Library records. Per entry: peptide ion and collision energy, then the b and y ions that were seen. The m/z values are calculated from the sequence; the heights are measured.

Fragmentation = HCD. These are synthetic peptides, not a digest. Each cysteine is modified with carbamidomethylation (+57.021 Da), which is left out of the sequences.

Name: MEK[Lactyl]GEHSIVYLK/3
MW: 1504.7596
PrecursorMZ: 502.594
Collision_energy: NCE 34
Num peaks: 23
147.113 100 y1
260.197 47 y2
261.090 20 b2
392.668 5 b6^2+
423.260 30 y3
430.255 11 y7^2+
436.184 14 b7^2+
461.206 7 b3
492.726 5 b8^2+
522.329 22 y4
523.287 19 y9^2+
542.261 3 b9^2+
623.346 36 y10^2+
635.413 10 y5
687.867 14 y11^2+
722.445 31 y6
859.504 13 y7
871.361 7 b7
984.445 14 b8
988.546 3 y8
1045.568 19 y9
1083.514 16 b9
1246.577 3 b10

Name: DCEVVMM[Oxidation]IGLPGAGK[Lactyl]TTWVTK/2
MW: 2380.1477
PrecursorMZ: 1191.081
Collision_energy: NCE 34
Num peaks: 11
147.113 5 y1
248.160 12 y2
347.229 6 y3
533.308 13 y4
634.356 6 y5
735.404 11 y6
992.541 9 y8
1217.652 100 y11
1330.737 7 y12
1387.758 20 y13
1500.842 14 y14

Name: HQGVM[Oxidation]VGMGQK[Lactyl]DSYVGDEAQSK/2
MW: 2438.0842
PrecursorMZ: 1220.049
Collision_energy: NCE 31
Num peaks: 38
147.113 9 y1
234.145 26 y2
266.125 94 b2
323.146 4 b3
362.203 28 y3
422.215 33 b4
433.241 29 y4
562.283 54 y5
569.250 15 b5
668.318 31 b6
677.310 14 y6
678.805 3 b12^2+
725.340 12 b7
734.332 100 y7
833.400 12 y8
853.387 10 b15^2+
856.380 7 b8
886.394 5 y16^2+
913.402 5 b9
935.928 9 y17^2+
996.463 18 y9
1003.933 5 b18^2+
1009.446 2 y18^2+
1041.460 1 b10
1083.495 55 y10
1087.491 6 y20^2+
1151.520 19 y21^2+
1198.522 10 y11
1241.577 2 b11
1356.604 39 b12
1398.638 16 y12
1443.635 11 b13
1583.718 6 y14
1606.699 26 b14
1705.767 14 b15
1714.759 3 y15
1771.780 4 y16
1877.816 6 b17

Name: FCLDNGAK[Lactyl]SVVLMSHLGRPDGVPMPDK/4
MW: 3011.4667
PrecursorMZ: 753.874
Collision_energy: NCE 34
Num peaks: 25
147.113 26 y1
262.140 7 y2
359.193 100 y3
502.589 5 y14^3+
583.964 5 y16^3+
587.286 56 y5
641.335 9 y12^2+
709.864 14 y13^2+
743.376 23 y7
745.726 12 y20^3+
753.380 26 y14^2+
818.900 42 y15^2+
875.442 66 y16^2+
885.434 7 b24^3+
924.977 51 y17^2+
955.455 20 y9
974.511 26 y18^2+
1018.027 71 y19^2+
1118.085 22 y20^2+
1153.603 7 y21^2+
1168.578 23 y11
1182.114 7 y22^2+
1281.662 8 y12
1418.721 6 y13
1505.753 10 y14

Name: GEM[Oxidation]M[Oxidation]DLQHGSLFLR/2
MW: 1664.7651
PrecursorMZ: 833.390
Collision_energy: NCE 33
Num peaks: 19
175.119 36 y1
187.071 12 b2
288.203 8 y2
334.107 16 b3
415.238 12 y7^2+
435.271 16 y3
535.809 8 y9^2+
548.355 9 y4
593.322 6 y10^2+
596.169 6 b5
635.388 13 y5
666.840 5 y11^2+
692.409 81 y6
740.358 9 y12^2+
829.468 100 y7
957.526 59 y8
1070.611 34 y9
1185.637 26 y10
1332.673 5 y11